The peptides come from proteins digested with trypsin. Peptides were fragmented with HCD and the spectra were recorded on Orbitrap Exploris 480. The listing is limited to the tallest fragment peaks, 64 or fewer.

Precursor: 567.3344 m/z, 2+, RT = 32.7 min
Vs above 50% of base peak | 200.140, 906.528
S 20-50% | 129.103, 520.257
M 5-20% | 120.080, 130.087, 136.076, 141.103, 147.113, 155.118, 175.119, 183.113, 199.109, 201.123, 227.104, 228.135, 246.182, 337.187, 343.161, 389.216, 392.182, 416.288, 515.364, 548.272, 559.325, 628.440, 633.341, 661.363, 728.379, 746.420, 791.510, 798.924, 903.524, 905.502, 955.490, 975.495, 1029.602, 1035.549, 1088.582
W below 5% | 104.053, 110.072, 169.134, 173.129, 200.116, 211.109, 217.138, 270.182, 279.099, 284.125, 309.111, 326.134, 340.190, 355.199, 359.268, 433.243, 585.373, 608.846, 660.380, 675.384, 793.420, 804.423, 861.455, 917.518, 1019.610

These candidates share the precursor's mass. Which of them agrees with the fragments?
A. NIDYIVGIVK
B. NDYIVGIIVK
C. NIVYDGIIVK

Answer A: NIDYIVGIVK. Matched fragment ions of the b and y series: 11 for A, 5 for B and 6 for C.

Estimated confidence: 99%
Explained peaks:
m/z 147.113: y1
m/z 246.182: y2
m/z 359.268: y3
m/z 416.288: y4
m/z 515.364: y5
m/z 628.440: y6
m/z 791.510: y7
m/z 906.528: y8
m/z 1019.610: y9
m/z 228.135: b2
m/z 343.161: b3
m/z 129.103: y1-H2O
m/z 130.087: y1-NH3
m/z 211.109: b2-NH3
m/z 326.134: b3-NH3
m/z 200.140: a2
m/z 270.182: int. IVG
m/z 279.099: int. DY
m/z 392.182: int. IDY
m/z 433.243: int. YIVG
m/z 136.076: Imm-Y